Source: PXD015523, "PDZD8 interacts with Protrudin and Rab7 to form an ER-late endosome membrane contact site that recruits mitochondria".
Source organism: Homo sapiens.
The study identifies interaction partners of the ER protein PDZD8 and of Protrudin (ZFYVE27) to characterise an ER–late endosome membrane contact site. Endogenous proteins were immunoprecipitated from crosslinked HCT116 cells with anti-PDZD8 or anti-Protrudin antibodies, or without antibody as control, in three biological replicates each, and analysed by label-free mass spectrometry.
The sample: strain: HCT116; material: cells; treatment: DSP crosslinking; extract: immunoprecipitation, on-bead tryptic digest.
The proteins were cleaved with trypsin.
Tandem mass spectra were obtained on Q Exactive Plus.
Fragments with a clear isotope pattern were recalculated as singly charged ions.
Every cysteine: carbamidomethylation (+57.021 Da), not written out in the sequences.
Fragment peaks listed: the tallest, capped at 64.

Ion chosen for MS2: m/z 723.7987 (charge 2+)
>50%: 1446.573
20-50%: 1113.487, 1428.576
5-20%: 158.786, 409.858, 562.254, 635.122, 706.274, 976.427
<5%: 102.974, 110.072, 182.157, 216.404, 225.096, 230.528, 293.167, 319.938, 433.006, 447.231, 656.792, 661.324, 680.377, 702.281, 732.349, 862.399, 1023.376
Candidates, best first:
  M(ox)WCEDTAQPHR | low
Neutral mass: 1445.583 Da
Peak labels:
1113.49 → y9
110.07 → imm H